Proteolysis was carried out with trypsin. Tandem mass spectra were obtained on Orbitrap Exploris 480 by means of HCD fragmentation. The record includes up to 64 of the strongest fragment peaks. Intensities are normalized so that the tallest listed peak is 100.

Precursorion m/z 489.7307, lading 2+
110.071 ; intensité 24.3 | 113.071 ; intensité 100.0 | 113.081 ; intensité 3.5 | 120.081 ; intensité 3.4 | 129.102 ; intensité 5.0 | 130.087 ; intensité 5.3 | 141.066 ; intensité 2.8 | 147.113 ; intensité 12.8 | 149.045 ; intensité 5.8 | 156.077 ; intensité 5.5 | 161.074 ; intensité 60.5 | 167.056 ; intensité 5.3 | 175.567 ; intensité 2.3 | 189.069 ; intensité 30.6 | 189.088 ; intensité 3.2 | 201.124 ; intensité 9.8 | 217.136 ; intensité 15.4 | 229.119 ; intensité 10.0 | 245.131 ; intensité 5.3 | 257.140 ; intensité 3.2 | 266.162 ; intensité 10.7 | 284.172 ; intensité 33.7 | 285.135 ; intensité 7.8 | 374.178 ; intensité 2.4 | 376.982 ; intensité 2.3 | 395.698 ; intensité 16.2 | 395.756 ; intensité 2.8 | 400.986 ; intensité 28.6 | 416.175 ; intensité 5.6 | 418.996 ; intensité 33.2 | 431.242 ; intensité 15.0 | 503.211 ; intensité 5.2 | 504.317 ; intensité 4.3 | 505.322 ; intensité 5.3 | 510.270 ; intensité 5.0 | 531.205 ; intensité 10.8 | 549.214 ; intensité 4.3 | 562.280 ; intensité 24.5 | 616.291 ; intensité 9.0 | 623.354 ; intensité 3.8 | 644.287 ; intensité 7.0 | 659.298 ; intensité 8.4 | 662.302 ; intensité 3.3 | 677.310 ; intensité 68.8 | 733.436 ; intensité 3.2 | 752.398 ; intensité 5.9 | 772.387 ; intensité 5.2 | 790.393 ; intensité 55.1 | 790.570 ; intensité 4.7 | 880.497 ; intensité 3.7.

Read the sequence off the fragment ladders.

Precursor neutral mass is 977.447 Da (m/z 489.7307, charge state 2+).

y ladder, read from the C-terminal end, beginning with water plus a proton (19.018):
y1 147.113: +128.095 = K
y2 284.172: +137.059 = H
y3 431.242: +147.070 = F
y4 562.280: +131.038 = M
y5 677.310: +115.030 = D
y6 790.393: +113.083 = L/I
Gap from the last y ion to MH+: 188.06 = tentatively G + M, or S + T, order unknown

Together the steps give [gap 188.06]LDMFHK, with each open stretch written as its mass. L is written for L/I.

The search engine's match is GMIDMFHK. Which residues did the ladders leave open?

188.06 Da is GM, whose residues add up to 188.062.
Its calculated mass is 977.446 Da, and the precursor gives 977.447.

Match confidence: 99%
Peak identities:
H immonium	110.071
F immonium	120.081
y1-H2O	129.102
y1-NH3	130.087
y1	147.113
a2	161.074
b2	189.069
int(ID-CO)	201.124
int(MI-CO)	217.136
int(ID)	229.119
int(MI)	245.131
int(FH-CO)	257.140
y2-H2O	266.162
y2	284.172
int(FH)	285.135
y6++	395.698
int(MFH)	416.175
y3	431.242
int(DMFH)	531.205
y4	562.280
y5-H2O	659.298
y5	677.310
y6-H2O	772.387
y6	790.393